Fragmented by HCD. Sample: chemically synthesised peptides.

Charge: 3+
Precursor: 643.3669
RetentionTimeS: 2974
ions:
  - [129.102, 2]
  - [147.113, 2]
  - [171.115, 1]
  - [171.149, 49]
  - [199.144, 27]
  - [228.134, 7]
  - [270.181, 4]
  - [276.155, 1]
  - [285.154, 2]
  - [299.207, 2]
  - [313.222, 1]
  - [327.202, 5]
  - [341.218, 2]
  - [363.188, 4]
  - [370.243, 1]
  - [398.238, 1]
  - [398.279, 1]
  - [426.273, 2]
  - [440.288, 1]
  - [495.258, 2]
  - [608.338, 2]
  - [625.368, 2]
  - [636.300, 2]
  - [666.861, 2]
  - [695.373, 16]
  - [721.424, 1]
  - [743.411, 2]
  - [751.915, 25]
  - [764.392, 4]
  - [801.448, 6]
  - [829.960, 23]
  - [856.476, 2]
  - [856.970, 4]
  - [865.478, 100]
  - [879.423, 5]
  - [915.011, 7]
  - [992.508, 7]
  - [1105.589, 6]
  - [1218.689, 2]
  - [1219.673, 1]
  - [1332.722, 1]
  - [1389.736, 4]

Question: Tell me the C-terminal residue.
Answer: K, lysine.

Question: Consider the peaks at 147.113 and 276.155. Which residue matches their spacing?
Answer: The residue matching the gap of 129.042 is glutamate (E), residue mass 129.043.

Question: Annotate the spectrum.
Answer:
mz,ion
147.11,y1 +K
276.16,y2 +E
363.19,y3 +S
636.30,y5 +C[+57.0215]L
764.39,y6 +K
879.42,y7 +D
992.51,y8 +L
1105.59,y9 +L
1332.72,y11 +NL
666.86,y11++
1389.74,y12 +G
695.37,y12++
751.92,y13++ +L
801.45,y14++ +V
829.96,y15++ +G
865.48,y16++ +A
915.01,y17++ +V
199.14,b2 +VV
270.18,b3 +A
327.20,b4 +G
426.27,b5 +V
129.10,y1-H2O
856.48,y16-H2O++
856.97,y16-NH3++
171.15,a2
299.21,a4
398.28,a5
228.13,internal-NL
285.15,internal-LGN
341.22,internal-NLL
398.24,internal-LGNL

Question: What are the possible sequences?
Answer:
1) VVAGVLGNLLLDKC[+57.0215]LSEK (confident, 99%)

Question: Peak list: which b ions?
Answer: b2, b3, b4 and b5.

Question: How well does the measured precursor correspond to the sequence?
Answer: That is an error of -1.2 ppm, since the calculated m/z is 643.3677.

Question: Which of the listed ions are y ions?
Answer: y1, y2, y3, y5, y6, y7, y8, y9, y11, y12, y13, y14, y15, y16 and y17.

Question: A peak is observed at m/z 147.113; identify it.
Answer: The ion y1 gives the peak at m/z 147.113; it corresponds to the last residue (K), charge 1+.